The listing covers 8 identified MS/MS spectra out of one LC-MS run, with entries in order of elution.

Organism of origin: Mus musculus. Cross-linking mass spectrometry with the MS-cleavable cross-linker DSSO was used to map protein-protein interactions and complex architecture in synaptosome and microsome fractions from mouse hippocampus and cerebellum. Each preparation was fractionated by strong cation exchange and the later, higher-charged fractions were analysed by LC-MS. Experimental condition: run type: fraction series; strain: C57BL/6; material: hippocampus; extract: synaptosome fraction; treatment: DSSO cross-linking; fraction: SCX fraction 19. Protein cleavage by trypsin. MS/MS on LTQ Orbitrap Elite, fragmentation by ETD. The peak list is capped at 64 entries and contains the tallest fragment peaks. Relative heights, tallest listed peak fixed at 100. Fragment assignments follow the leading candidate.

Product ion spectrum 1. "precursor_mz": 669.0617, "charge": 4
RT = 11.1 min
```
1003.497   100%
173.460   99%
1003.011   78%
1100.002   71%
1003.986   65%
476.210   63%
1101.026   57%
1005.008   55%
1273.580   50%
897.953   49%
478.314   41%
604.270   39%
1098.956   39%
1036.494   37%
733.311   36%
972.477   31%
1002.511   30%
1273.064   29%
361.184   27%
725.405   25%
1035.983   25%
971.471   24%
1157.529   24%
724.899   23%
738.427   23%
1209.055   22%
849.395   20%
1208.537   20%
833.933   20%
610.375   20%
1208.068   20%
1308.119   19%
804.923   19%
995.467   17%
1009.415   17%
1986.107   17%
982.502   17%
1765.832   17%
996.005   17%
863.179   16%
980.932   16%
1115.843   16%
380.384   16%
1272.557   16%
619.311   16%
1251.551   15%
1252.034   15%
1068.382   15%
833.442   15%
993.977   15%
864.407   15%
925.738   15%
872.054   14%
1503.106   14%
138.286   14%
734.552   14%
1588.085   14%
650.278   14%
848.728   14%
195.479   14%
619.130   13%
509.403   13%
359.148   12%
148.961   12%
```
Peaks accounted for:
361.184 → z3
476.210 → z4
604.270 → z5
733.311 → z6
1098.956 → z18 2+
478.314 → c4
610.375 → c10 2+
724.899 → c12 2+
804.923 → c13 2+
833.442 → c14 2+
897.953 → c15 2+
971.471 → c16 2+
1035.983 → c17 2+
1100.002 → c18 2+
1157.529 → c19 2+
1208.068 → c20 2+
1272.557 → c21 2+
848.728 → c21 3+
725.405 → c12 2+ isotope
1273.064 → c21 2+ isotope
Candidate sequences:
  LLPHKPQLFQDNC(+57.02)GEM(+15.99)EQDTEK, 0.99
Mods: carbamidomethylation on C13 and oxidation on M16
Elemental formula: C113H177N31O40S2
Taxon: Mus musculus

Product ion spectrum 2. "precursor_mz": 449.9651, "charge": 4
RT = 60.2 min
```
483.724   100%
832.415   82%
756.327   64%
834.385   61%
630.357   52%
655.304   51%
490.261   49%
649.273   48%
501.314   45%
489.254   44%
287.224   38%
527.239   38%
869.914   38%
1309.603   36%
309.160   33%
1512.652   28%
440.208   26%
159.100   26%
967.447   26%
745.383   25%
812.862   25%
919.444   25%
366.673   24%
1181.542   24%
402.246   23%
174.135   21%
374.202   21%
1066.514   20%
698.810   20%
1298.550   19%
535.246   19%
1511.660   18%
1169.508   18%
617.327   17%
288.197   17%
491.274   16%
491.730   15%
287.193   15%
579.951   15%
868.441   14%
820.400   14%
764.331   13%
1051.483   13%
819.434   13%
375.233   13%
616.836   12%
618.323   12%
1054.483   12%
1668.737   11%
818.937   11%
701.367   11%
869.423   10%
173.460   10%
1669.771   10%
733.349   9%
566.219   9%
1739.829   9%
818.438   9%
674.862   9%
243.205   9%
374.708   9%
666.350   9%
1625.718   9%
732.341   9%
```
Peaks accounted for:
287.193 → z2
489.254 → z4
309.160 → z5 2+
732.341 → z6
366.673 → z6 2+
440.208 → z7 2+
483.724 → z8 2+
527.239 → z9 2+
649.273 → z11 2+
698.810 → z12 2+
812.862 → z14 2+
174.135 → c1
402.246 → c3
501.314 → c4
630.357 → c5
745.383 → c6
832.415 → c7
919.444 → c8
1066.514 → c9
1181.542 → c10
1309.603 → c11
655.304 → c11 2+
1511.660 → c13
756.327 → c13 2+
834.385 → c14 2+
375.233 → z3+H
490.261 → z4+H
618.323 → z5+H
733.349 → z6+H
967.447 → z8+H
1054.483 → z9+H
1169.508 → z10+H
1298.550 → z11+H
1512.652 → z13+H
1625.718 → z14+H
Candidate sequences:
  RLDVEDSSFDQDSRK, 0.99
Mods: none
Elemental formula: C73H117N23O30
Taxon: Mus musculus

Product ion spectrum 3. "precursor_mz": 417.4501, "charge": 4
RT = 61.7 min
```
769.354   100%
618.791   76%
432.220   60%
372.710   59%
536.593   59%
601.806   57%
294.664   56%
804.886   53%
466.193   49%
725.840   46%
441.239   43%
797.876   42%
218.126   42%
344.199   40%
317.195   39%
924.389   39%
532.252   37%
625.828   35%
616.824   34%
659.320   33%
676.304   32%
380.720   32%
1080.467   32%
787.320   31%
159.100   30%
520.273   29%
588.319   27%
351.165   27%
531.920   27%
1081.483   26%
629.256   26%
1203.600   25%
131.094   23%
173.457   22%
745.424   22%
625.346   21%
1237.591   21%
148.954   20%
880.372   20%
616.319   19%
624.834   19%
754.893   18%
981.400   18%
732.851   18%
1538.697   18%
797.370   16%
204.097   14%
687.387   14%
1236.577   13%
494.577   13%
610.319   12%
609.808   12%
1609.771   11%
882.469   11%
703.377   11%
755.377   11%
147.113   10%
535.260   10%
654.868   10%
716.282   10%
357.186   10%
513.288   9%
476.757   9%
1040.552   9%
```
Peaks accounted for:
147.113 → y1
131.094 → z1
218.126 → z2
317.195 → z3
159.100 → z3 2+
432.220 → z4
588.319 → z5
294.664 → z5 2+
687.387 → z6
344.199 → z6 2+
372.710 → z7 2+
441.239 → z8 2+
476.757 → z9 2+
520.273 → z10 2+
601.806 → z11 2+
659.320 → z12 2+
732.851 → z13 2+
797.370 → z14 2+
531.920 → z14 3+
204.097 → c2
351.165 → c3
466.193 → c4
629.256 → c5
716.282 → c6
787.320 → c7
924.389 → c8
981.400 → c9
1080.467 → c10
1236.577 → c11
618.791 → c11 2+
676.304 → c12 2+
725.840 → c13 2+
769.354 → c14 2+
745.424 → z7+H
1040.552 → z10+H
532.252 → z14 3+ isotope
Candidate sequences:
  GEFDYSAHGVRDVSK, 0.99
Mods: none
Elemental formula: C72H107N21O25
Taxon: Mus musculus

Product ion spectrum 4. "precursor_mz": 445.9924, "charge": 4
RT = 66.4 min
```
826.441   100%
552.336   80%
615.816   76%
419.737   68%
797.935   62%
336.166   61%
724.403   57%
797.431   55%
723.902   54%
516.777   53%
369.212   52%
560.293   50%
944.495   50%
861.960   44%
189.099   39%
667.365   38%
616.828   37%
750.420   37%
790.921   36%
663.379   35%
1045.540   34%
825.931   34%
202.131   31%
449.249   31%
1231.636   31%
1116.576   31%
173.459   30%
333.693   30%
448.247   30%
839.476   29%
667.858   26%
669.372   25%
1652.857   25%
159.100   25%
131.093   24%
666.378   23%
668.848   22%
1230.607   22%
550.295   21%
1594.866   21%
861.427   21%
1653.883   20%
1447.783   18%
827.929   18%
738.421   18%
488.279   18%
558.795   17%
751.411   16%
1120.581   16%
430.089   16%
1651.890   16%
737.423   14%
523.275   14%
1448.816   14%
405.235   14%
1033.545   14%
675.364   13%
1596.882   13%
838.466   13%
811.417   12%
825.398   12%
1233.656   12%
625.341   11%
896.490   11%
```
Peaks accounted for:
131.093 → z1
202.131 → z2
552.336 → z5
666.378 → z6
333.693 → z6 2+
737.423 → z7
369.212 → z7 2+
838.466 → z8
419.737 → z8 2+
448.247 → z9 2+
516.777 → z10 2+
560.293 → z11 2+
616.828 → z12 2+
667.365 → z13 2+
723.902 → z14 2+
797.431 → z15 2+
825.931 → z16 2+
189.099 → c2
336.166 → c3
449.249 → c4
550.295 → c5
663.379 → c6
750.420 → c7
944.495 → c9
1045.540 → c10
523.275 → c10 2+
1116.576 → c11
558.795 → c11 2+
1230.607 → c12
615.816 → c12 2+
790.921 → c15 2+
1651.890 → c16
826.441 → c16 2+
738.421 → z7+H
839.476 → z8+H
896.490 → z9+H
1120.581 → z11+H
1594.866 → z15+H
724.403 → z14 2+ isotope
797.935 → z15 2+ isotope
Candidate sequences:
  NGFLTISHGTANRPPAK, 0.99
Mods: none
Elemental formula: C78H125N25O23
Taxon: Mus musculus

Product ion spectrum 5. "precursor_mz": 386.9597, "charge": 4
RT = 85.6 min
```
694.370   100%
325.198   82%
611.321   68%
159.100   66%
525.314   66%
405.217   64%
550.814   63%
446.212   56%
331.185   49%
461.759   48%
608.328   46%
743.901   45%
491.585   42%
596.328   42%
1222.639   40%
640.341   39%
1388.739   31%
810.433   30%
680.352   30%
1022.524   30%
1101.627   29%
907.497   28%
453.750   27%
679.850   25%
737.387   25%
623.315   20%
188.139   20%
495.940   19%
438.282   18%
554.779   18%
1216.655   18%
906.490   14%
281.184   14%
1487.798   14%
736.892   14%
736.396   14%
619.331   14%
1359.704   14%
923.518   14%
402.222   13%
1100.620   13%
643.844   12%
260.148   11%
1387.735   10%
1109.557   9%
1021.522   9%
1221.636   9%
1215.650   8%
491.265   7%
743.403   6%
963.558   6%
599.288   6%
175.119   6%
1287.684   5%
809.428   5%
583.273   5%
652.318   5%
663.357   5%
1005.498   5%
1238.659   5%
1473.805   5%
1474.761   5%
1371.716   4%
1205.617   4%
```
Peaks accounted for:
175.119 → y1
599.288 → y5
809.428 → y7
1487.798 → y13
159.100 → z1
260.148 → z2
331.185 → z3
446.212 → z4
583.273 → z5
906.490 → z8
453.750 → z8 2+
1021.522 → z9
554.779 → z10 2+
1221.636 → z11
611.321 → z11 2+
679.850 → z12 2+
736.396 → z13 2+
491.265 → z13 3+
188.139 → c2
325.198 → c3
438.282 → c4
525.314 → c5
640.341 → c6
963.558 → c9
1100.620 → c10
550.814 → c10 2+
1215.650 → c11
608.328 → c11 2+
643.844 → c12 2+
1387.735 → c13
694.370 → c13 2+
907.497 → z8+H
1022.524 → z9+H
1109.557 → z10+H
1222.639 → z11+H
1359.704 → z12+H
680.352 → z12 2+ isotope
736.892 → z13 2+ isotope
Candidate sequences:
  GLHLSDIPIHDATR, 0.99
Mods: none
Elemental formula: C67H109N21O21
Taxon: Mus musculus

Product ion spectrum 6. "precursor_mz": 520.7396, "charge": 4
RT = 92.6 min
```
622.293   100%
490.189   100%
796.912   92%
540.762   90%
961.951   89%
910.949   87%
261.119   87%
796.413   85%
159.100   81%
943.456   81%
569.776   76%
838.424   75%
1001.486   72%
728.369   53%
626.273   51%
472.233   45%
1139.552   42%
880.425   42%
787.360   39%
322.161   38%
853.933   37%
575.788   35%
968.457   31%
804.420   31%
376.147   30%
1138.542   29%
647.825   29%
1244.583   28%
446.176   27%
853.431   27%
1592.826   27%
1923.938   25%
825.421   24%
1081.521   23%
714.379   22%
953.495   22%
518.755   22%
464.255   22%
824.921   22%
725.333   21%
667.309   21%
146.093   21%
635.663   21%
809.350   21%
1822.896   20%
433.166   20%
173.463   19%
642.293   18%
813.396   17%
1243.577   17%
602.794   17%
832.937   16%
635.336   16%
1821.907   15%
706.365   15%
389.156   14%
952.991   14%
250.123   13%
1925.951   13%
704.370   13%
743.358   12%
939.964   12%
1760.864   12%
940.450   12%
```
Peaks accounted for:
159.100 → z1
714.379 → z6
809.350 → z13 2+
250.123 → c2
464.255 → c4
Candidate sequences:
  TMLTAHDC(+57.02)YQEAVTHFR, 0.90
Mods: carbamidomethylation on C8
Elemental formula: C89H134N26O28S2
Taxon: Mus musculus

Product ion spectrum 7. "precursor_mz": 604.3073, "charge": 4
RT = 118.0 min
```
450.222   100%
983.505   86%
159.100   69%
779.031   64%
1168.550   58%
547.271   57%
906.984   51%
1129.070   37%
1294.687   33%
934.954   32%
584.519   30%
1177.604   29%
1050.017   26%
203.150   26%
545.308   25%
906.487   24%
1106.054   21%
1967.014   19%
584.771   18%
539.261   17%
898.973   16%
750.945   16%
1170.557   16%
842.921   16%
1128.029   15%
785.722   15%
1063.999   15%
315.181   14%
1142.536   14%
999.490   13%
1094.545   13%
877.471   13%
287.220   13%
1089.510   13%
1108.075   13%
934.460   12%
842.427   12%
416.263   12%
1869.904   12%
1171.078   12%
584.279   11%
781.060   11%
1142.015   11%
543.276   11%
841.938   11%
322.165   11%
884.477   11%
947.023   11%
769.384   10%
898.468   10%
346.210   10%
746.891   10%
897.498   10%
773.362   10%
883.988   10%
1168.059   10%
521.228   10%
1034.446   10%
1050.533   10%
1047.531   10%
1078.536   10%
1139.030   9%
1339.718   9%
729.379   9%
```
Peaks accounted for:
159.100 → z1
322.165 → z2
450.222 → z3
539.261 → z8 2+
1171.078 → z19 2+
781.060 → z19 3+
934.460 → c9
1047.531 → c10
983.505 → c17 2+
1129.070 → c19 2+
Candidate sequences:
  GENLAIGFDIYKVEENRQYR, 0.90
Mods: none
Elemental formula: C107H164N30O34
Taxon: Mus musculus

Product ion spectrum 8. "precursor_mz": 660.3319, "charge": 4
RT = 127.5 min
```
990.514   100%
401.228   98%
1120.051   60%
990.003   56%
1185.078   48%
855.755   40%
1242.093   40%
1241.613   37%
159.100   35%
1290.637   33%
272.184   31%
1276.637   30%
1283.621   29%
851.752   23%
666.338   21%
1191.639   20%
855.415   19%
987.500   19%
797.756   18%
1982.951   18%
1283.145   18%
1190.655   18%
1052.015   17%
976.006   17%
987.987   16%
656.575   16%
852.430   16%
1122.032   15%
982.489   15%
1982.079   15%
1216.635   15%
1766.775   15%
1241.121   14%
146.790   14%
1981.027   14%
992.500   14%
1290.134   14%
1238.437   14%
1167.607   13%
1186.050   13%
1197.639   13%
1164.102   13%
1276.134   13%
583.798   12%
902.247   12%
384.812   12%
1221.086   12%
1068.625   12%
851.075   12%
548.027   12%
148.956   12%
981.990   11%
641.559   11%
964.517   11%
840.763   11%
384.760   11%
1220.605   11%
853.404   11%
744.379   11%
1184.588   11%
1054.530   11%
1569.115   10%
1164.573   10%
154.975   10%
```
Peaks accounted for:
159.100 → z1
272.184 → z2
401.228 → z3
666.338 → z5
852.430 → z6
583.798 → z9 2+
1276.134 → z20 2+
851.075 → z20 3+
1216.635 → c10
987.500 → c16 2+
1120.051 → c18 2+
1184.588 → c19 2+
1241.121 → c20 2+
1241.613 → c20 2+ isotope
1276.637 → z20 2+ isotope
Candidate sequences:
  ALQVMEEELRQENLSWQHELR, 0.90
Mods: none
Elemental formula: C113H180N34O37S
Taxon: Mus musculus